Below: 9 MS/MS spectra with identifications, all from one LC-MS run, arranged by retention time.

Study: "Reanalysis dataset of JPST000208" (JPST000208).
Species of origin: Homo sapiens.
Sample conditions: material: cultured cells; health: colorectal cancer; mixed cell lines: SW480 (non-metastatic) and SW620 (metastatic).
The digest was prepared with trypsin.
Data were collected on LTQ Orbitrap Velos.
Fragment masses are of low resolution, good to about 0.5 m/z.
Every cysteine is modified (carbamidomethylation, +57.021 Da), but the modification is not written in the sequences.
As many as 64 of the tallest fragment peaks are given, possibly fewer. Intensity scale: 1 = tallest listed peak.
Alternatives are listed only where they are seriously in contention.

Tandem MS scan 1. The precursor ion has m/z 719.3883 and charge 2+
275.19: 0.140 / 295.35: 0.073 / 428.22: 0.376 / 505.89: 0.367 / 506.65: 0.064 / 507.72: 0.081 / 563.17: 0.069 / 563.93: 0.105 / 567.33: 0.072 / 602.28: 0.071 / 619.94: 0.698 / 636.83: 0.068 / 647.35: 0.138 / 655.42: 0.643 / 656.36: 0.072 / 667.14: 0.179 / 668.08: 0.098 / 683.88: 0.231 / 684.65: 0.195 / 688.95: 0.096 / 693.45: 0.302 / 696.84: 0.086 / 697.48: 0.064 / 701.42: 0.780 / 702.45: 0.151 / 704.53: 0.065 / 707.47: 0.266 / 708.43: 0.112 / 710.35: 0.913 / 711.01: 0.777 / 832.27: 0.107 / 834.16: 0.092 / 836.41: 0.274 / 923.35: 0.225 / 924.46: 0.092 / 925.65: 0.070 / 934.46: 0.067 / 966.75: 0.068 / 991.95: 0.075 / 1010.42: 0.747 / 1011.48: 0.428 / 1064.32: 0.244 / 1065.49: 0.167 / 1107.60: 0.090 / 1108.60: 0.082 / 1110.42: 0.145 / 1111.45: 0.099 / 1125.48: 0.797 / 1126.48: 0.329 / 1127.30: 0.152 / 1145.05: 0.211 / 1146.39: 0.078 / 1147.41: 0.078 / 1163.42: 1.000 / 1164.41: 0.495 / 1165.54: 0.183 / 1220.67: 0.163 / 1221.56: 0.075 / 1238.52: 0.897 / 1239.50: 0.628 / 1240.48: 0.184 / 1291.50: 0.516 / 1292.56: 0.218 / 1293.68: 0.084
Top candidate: AKLDSSETTMVKK
Probability correct: 99%
Stretches of unproven order: T9-M10
Fragment assignments: 275.19 -> y2; 428.22 -> b4; 505.89 -> y9^2; 563.17 -> y10^2; 602.28 -> b6; 619.94 -> y11^2; 683.88 -> y12^2; 707.47 -> y6; 708.43 -> y6+i; 710.35 -> p-H2O^2; 832.27 -> b8; 836.41 -> y7; 923.35 -> y8; 924.46 -> y8+i; 1010.42 -> y9; 1011.48 -> y9+i; 1064.32 -> b10; 1065.49 -> b10+i; 1125.48 -> y10; 1126.48 -> y10+i; 1146.39 -> b11-NH3; 1163.42 -> b11; 1164.41 -> b11+i; 1238.52 -> y11; 1239.50 -> y11+i; 1291.50 -> b12; 1292.56 -> b12+i

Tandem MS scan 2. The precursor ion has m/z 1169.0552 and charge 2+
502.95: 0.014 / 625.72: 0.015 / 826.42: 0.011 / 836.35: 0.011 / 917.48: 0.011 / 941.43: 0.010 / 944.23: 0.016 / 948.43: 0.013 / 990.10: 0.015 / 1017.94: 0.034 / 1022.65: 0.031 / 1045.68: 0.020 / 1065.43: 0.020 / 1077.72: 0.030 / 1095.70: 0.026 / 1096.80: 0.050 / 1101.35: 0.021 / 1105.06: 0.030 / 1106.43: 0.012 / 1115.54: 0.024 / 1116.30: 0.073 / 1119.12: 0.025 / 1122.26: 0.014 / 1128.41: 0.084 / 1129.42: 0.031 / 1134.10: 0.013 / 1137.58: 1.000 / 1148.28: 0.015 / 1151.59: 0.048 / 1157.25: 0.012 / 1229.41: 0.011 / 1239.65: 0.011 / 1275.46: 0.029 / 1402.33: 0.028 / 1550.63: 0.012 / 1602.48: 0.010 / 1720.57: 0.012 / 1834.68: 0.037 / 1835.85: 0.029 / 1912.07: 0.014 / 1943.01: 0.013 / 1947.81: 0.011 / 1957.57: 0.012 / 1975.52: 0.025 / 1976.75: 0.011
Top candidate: M(ox)VKQPCPSESDIITEEDKSK
Probability correct: 90%
Stretches of unproven order: M1-Q4, P5-D11, T14-D17, K18-K20
Fragment assignments: 836.35 -> y7; 1275.46 -> b11; 1834.68 -> y16; 1835.85 -> y16+i; 1975.52 -> b17

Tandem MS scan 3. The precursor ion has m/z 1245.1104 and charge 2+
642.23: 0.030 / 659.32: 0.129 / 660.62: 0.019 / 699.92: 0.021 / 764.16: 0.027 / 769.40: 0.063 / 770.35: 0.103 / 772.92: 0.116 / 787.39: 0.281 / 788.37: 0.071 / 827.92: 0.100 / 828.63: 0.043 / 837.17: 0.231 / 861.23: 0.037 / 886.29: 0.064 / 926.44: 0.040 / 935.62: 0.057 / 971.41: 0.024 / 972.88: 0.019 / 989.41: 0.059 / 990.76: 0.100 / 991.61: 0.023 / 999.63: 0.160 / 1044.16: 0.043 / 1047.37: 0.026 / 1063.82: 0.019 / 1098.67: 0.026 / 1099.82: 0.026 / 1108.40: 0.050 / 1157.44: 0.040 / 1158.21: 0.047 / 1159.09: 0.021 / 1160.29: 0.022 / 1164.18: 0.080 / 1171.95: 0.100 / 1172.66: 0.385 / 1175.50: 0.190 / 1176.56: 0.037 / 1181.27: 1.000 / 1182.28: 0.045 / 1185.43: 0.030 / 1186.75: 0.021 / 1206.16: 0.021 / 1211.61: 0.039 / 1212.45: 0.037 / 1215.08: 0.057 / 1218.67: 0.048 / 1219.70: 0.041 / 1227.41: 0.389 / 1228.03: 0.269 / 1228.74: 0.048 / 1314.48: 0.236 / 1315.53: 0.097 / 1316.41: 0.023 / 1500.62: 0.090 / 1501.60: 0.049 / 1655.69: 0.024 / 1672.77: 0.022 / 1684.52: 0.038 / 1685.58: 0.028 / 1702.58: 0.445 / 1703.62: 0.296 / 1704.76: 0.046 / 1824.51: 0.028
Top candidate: YQAEIPDRLVEGESDNRNQQK
Probability correct: 99%
Stretches of unproven order: Y1-E4, I5-D7, R8-V10, G12-E13, S14-D15, N16-Q20
Fragment assignments: 769.40 -> y6-H2O; 770.35 -> y6-NH3; 787.39 -> y6; 788.37 -> y6+i; 827.92 -> y14-H2O^2; 837.17 -> y14^2; 971.41 -> y8-H2O; 989.41 -> y8; 999.63 -> y17^2; 1157.44 -> y10-H2O; 1171.95 -> b20^2; 1175.50 -> y10; 1176.56 -> y10+i; 1185.43 -> b10; 1314.48 -> b11; 1315.53 -> b11+i; 1500.62 -> b13; 1501.60 -> b13+i; 1655.69 -> y14-NH3; 1672.77 -> y14; 1702.58 -> b15; 1703.62 -> b15+i

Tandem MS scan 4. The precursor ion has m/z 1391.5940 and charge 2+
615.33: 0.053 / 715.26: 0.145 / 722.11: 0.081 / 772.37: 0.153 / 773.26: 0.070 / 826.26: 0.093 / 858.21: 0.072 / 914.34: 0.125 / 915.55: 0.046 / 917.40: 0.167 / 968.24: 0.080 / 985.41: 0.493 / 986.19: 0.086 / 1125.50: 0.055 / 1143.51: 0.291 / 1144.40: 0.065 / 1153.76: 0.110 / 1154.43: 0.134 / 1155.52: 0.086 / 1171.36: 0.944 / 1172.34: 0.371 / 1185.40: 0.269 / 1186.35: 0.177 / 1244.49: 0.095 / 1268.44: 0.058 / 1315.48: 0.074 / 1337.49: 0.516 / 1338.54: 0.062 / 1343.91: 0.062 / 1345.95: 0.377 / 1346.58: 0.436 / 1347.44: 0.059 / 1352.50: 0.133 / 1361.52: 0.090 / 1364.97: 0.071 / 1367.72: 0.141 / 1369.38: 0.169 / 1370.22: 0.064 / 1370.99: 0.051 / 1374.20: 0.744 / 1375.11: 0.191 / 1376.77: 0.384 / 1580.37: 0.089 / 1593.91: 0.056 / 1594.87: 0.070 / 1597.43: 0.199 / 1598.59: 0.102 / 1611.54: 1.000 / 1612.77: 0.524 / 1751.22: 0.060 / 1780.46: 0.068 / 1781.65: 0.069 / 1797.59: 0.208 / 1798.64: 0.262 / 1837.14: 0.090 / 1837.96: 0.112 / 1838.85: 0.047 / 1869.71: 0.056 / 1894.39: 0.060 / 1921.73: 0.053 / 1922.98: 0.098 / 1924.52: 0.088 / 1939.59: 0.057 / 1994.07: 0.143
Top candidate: RFSFCCSPEPEAEAEAAAGPGPCER
Probability correct: 90%
Stretches of unproven order: R1-C6, P8-E9, E11-E13, A14-E15, P20-R25
Fragment assignments: 715.26 -> y6; 772.37 -> y7; 773.26 -> y7+i; 826.26 -> y8-NH3; 858.21 -> b6; 914.34 -> y9; 917.40 -> a7; 968.24 -> y10-NH3; 985.41 -> y10; 1143.51 -> a9; 1154.43 -> b9-NH3; 1155.52 -> b9-NH3+i; 1171.36 -> b9; 1172.34 -> b9+i; 1185.40 -> y12; 1186.35 -> y12+i; 1268.44 -> b10; 1369.38 -> a11; 1580.37 -> b13-NH3; 1597.43 -> b13; 1598.59 -> b13+i; 1611.54 -> y16; 1780.46 -> b15-NH3; 1781.65 -> b15-NH3+i; 1797.59 -> b15; 1798.64 -> b15+i; 1837.96 -> y18; 1838.85 -> y18+i; 1921.73 -> b17-H2O; 1924.52 -> y19; 1939.59 -> b17

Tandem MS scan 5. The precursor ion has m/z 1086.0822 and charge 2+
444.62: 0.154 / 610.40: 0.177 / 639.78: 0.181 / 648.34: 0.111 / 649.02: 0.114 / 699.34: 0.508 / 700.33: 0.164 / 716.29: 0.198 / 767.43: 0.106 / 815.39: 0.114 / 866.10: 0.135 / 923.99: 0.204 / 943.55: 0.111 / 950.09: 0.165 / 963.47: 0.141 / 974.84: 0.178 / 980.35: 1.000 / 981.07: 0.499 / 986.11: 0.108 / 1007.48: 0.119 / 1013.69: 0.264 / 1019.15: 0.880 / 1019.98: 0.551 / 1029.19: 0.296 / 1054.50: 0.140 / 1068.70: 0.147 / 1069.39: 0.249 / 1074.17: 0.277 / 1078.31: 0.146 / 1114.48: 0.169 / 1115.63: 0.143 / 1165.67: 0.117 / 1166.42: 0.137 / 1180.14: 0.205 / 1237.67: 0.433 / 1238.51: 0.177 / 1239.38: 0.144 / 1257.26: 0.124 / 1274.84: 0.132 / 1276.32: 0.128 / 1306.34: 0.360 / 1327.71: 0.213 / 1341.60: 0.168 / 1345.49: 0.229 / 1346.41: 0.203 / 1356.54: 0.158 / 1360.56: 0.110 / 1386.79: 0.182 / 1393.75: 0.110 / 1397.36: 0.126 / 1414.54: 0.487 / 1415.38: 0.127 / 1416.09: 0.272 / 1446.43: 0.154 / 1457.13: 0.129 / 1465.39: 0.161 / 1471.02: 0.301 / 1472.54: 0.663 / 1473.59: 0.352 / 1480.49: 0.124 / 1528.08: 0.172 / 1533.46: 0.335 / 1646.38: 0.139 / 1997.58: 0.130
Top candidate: LWRQDGVLAVTCAQEGVIR
Probability correct: 90%
Stretches of unproven order: L1-D5, V7-A13, Q14-E15, G16-R19
Fragment assignments: 444.62 -> y4; 699.34 -> b5; 700.33 -> b5+i; 1416.09 -> y13; 1471.02 -> b13; 1472.54 -> y14; 1473.59 -> y14+i

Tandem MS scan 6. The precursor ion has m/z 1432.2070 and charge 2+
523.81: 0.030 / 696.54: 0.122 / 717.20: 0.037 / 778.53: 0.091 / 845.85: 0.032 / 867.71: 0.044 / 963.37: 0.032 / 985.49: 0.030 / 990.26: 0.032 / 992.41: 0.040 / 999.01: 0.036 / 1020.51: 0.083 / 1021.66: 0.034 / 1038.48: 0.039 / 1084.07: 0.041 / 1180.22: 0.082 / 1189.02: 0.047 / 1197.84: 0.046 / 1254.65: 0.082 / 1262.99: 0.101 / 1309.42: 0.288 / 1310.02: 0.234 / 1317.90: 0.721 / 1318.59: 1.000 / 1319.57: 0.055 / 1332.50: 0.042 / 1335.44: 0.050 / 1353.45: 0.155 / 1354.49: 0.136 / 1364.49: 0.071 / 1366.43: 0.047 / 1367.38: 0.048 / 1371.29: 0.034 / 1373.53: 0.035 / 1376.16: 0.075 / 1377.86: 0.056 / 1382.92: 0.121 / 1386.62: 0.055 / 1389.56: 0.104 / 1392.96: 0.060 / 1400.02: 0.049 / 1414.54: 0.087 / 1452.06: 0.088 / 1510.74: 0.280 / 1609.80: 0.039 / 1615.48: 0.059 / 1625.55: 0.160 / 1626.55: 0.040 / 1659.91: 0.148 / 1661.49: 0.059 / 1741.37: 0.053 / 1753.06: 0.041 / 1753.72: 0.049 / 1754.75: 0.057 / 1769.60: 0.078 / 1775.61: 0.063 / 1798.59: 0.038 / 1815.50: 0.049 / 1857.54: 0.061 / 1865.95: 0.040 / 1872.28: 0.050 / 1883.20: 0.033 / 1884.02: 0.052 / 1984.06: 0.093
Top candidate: LDGALCSYTEKDKQAYLEAAYAAGVR
Probability correct: 90%
Stretches of unproven order: L1-D2, G3-L5, C6-S7, T9-E10, A15-Y16, L17-E18, A19-R26
Fragment assignments: 717.20 -> b7; 778.53 -> y8; 963.37 -> b9-H2O; 992.41 -> y18^2; 1020.51 -> y10; 1021.66 -> y10+i; 1197.84 -> y21^2; 1254.65 -> y12; 1309.42 -> y24-H2O^2; 1318.59 -> y24^2; 1335.44 -> b12-H2O; 1353.45 -> b12; 1354.49 -> b12+i; 1382.92 -> y13; 1510.74 -> y14; 1609.80 -> b14; 1625.55 -> y15; 1626.55 -> y15+i; 1753.72 -> y16; 1754.75 -> y16+i; 1865.95 -> y17-NH3; 1984.06 -> y18

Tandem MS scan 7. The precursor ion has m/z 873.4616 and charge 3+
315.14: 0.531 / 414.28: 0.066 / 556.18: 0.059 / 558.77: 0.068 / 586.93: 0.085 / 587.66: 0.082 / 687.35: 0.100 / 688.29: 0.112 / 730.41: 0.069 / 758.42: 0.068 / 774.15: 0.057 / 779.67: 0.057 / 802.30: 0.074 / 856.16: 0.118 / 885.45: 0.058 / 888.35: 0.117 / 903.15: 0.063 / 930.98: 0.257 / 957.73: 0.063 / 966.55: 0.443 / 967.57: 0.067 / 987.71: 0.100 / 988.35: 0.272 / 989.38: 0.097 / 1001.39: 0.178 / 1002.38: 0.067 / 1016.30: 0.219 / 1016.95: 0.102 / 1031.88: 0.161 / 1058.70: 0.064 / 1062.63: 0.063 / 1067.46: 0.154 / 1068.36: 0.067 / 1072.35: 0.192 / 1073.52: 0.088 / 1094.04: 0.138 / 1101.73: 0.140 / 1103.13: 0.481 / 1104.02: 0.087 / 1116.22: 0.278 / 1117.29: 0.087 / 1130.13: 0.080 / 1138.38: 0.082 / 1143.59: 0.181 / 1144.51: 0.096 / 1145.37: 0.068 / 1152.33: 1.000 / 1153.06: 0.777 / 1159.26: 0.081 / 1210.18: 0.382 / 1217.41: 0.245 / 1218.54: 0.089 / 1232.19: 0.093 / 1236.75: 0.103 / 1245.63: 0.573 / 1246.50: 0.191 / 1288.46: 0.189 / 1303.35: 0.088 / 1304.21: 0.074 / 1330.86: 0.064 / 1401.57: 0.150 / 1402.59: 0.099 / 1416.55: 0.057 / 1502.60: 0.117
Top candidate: KAGCAVTSLLASELTKDDAMAAVPAK
Probability correct: 99%
Stretches of unproven order: G3-C4, A5-V6, T7-L9, P24-K26
Fragment assignments: 315.14 -> y3; 414.28 -> y4; 556.18 -> y6; 558.77 -> y11^2; 687.35 -> y7; 688.29 -> b7 or b20^3; 730.41 -> y14^2; 888.35 -> b9; 930.98 -> b18^2; 966.55 -> b19^2; 988.35 -> y10; 989.38 -> y10+i; 1001.39 -> b10; 1002.38 -> b10+i; 1016.30 -> y20^2; 1031.88 -> b20^2; 1067.46 -> b21^2; 1072.35 -> b11; 1073.52 -> b11+i; 1094.04 -> b22-H2O^2; 1101.73 -> y22^2; 1103.13 -> b22^2; 1143.59 -> b23-H2O^2; 1152.33 -> b23^2; 1210.18 -> y24^2; 1217.41 -> y12; 1218.54 -> y12+i; 1236.75 -> b25^2 or y25-H2O^2; 1245.63 -> y25^2; 1288.46 -> b13; 1401.57 -> b14; 1402.59 -> b14+i; 1502.60 -> b15

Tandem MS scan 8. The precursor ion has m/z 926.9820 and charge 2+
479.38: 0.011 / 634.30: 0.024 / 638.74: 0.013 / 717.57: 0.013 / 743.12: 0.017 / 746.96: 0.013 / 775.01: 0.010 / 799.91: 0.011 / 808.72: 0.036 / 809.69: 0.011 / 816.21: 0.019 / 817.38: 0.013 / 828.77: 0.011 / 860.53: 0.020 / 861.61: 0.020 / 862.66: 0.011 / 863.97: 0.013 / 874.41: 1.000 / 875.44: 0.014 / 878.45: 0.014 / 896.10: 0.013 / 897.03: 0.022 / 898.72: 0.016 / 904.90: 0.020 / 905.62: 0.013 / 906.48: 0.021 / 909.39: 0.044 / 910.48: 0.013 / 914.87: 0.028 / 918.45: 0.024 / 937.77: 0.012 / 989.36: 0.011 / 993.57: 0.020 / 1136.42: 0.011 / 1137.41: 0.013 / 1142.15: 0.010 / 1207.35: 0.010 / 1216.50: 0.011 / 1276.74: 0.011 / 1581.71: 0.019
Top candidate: GYPNERFELLTNFPR
Probability correct: 90%
Stretches of unproven order: G1-E8, T11-R15
Fragment assignments: 634.30 -> y5; 860.53 -> y7; 993.57 -> b8

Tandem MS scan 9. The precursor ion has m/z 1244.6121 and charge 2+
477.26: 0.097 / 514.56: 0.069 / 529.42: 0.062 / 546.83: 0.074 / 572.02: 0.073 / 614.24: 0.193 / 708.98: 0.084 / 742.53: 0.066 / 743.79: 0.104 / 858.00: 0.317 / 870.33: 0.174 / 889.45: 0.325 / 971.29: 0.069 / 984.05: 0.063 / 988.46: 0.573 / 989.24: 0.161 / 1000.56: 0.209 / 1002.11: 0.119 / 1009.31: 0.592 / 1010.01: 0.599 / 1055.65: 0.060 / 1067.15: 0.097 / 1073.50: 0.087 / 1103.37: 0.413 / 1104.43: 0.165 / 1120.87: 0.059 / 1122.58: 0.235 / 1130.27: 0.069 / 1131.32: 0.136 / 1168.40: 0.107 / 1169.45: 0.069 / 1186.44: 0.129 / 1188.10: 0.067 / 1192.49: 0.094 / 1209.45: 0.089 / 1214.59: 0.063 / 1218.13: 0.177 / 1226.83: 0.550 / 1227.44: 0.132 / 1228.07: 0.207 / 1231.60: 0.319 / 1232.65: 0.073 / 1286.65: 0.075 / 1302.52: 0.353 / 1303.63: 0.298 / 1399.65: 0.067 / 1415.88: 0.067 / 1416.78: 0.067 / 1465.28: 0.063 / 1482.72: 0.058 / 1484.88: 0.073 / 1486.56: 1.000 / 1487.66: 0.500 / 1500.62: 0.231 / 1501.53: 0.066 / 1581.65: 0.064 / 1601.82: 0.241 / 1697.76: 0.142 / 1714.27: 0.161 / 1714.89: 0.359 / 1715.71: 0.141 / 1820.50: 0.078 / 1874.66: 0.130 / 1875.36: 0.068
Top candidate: NIQDTSDLDAIAKDVFQHSQSR
Probability correct: 99%
Stretches of unproven order: N1-I2, S6-D7, F16-Q17, S19-R22
Fragment assignments: 477.26 -> y4; 572.02 -> b5; 614.24 -> y5; 743.79 -> y13^2; 858.00 -> y15^2; 870.33 -> b8-NH3; 889.45 -> y7; 971.29 -> y8-NH3; 988.46 -> y8; 1000.56 -> y18-H2O^2; 1002.11 -> b9; 1009.31 -> y18^2; 1055.65 -> b10-H2O; 1067.15 -> y19^2; 1073.50 -> b10; 1103.37 -> y9; 1104.43 -> y9+i; 1131.32 -> y20^2; 1168.40 -> b11-H2O; 1186.44 -> b11; 1214.59 -> y10-NH3; 1231.60 -> y10; 1232.65 -> y10+i; 1302.52 -> y11; 1303.63 -> y11+i; 1415.88 -> y12; 1416.78 -> y12+i; 1482.72 -> b14-H2O; 1486.56 -> y13; 1487.66 -> y13+i; 1500.62 -> b14; 1501.53 -> b14+i; 1581.65 -> b15-H2O; 1601.82 -> y14; 1697.76 -> y15-NH3; 1714.89 -> y15; 1715.71 -> y15+i; 1874.66 -> b17